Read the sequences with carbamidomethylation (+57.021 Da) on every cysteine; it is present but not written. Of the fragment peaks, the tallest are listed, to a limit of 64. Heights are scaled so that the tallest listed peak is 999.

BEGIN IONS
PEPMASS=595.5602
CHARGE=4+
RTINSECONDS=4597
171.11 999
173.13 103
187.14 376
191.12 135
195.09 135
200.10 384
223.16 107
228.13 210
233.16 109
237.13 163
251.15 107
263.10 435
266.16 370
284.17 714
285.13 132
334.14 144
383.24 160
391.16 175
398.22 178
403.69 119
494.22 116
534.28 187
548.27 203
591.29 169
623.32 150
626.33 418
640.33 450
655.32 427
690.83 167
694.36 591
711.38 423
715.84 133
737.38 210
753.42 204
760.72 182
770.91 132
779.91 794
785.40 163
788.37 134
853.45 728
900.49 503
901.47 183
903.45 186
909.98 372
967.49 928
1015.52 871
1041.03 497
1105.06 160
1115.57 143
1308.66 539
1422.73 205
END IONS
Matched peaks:
171.11	b2
195.09	internal-GH
200.10	internal-AGA
223.16	internal-HI-CO
228.13	b3
237.13	internal-HV
251.15	internal-HI
263.10	internal-FD
266.16	y2-H2O
284.17	y2
285.13	internal-FH
334.14	internal-AFD
383.24	y3
391.16	internal-GAFD
398.22	internal-LFH
623.32	b17+++
626.33	y10++
640.33	y5
694.36	y17+++
711.38	y12++
753.42	y6
760.72	y20+++
770.91	y13-H2O++
779.91	y13++
853.45	y14++
900.49	y7
901.47	y15-NH3++
909.98	y15++
967.49	y16++
1015.52	y8
1041.03	y17++
1105.06	y19++
1308.66	y11
Sequences that fit:
  VAGAFDLFHIGHVDFLQEVHK (99%)
Elemental formula: C112H163N29O29
Precursor mass error: -2.3 ppm
Matched intensity: 79%
Backbone bonds with an ion: 18 of 20
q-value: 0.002
Neutral mass: 2378.212 Da

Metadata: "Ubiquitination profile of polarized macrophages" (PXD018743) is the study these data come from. The specimen is from Mus musculus. Recorded for this sample: material: macrophages; treatment: interleukin-4; extract: K-ε-GG ubiquitin remnant peptide enrichment. Enzyme used for proteolysis: trypsin. Precursors were fragmented using HCD; instrument: Q Exactive.